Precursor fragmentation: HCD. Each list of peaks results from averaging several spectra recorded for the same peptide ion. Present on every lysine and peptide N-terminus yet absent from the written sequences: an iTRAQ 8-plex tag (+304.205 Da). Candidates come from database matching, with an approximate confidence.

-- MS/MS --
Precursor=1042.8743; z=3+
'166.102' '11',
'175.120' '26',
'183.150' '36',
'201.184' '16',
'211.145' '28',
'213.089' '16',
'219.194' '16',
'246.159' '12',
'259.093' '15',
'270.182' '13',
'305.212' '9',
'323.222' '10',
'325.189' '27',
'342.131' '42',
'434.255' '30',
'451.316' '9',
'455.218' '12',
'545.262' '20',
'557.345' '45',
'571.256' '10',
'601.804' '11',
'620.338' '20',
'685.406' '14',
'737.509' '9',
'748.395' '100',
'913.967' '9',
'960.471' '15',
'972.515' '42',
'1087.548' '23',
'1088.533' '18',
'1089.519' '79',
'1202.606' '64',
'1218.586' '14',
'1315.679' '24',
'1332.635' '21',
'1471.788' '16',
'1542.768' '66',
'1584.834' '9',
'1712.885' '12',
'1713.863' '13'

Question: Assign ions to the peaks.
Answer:
  175.120 y1
  246.159 y2
  557.345 y5
  685.406 y6
  972.515 y9
  1087.548 y10
  1218.586 y11
  1332.635 y12
  1542.768 y14
  1712.885 y16
  434.255 b1
  620.338 b2
  748.395 b3
  960.471 b5
  1089.519 b6
  1202.606 b7
  1315.679 b8
  1471.788 b10
  1584.834 b11
  183.150 int LP-28
  211.145 int LP
  213.089 int PD
  270.182 int IVG
  325.189 int PLN
  342.131 int PDE
  455.218 int PDEI
  571.256 int PLNMD
  305.212 tag ion
  1088.533 y10 isotope
  1713.863 y16 isotope

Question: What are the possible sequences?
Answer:
  EWQPDEIIVGLPLNMDGTEQPLTAR - 99%

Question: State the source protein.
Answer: Putative pre-16S rRNA nuclease (yqgF, P0A8I1), residues 51 to 75.